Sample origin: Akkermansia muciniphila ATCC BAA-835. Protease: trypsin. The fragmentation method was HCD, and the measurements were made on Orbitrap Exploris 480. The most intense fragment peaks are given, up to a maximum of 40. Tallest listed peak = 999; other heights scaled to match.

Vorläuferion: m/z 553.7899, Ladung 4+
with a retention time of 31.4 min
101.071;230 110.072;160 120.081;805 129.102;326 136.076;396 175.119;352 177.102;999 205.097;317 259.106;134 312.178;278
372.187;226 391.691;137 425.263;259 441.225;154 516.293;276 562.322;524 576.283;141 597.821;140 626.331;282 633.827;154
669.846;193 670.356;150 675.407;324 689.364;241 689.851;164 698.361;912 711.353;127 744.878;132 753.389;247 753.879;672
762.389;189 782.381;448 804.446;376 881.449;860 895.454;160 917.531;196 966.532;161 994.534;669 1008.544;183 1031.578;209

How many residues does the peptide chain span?
Its length is 20 residues.

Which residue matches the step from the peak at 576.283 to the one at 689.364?
Taking the difference yields 113.081, in agreement with leucine or isoleucine (L/I), residue mass 113.084.

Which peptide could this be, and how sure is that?
GFLGSNIQGSGYNLEIHLHR
Certainty: 99%

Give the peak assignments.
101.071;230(Q immonium) 110.072;160(H immonium) 120.081;805(F immonium) 129.102;326(n/a) 136.076;396(Y immonium) 175.119;352(y1) 177.102;999(a2) 205.097;317(b2) 259.106;134(internal GSN) 312.178;278(y2)
372.187;226(internal LGSN) 391.691;137(n/a) 425.263;259(y3) 441.225;154(n/a) 516.293;276(y8++) 562.322;524(y4) 576.283;141(b6) 597.821;140(y9++) 626.331;282(y10++) 633.827;154(n/a)
669.846;193(y11++) 670.356;150(n/a) 675.407;324(y5) 689.364;241(b7) 689.851;164(y12-NH3++) 698.361;912(y12++) 711.353;127(n/a) 744.878;132(n/a) 753.389;247(y13-H2O++) 753.879;672(y13-NH3++)
762.389;189(y13++) 782.381;448(n/a) 804.446;376(y6) 881.449;860(n/a) 895.454;160(n/a) 917.531;196(y7) 966.532;161(n/a) 994.534;669(n/a) 1008.544;183(n/a) 1031.578;209(y8)

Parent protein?
NADH dehydrogenase (Quinone) (Amuc_1612, B2ULY8), residues 158 to 177.

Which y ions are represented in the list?
y1, y2, y3, y4, y5, y6, y7, y8, y9, y10, y11, y12 and y13.

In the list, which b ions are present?
b2, b6 and b7.

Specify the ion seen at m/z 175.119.
The peak at m/z 175.119 comes from y1, that is, the last residue (R), charge 1+.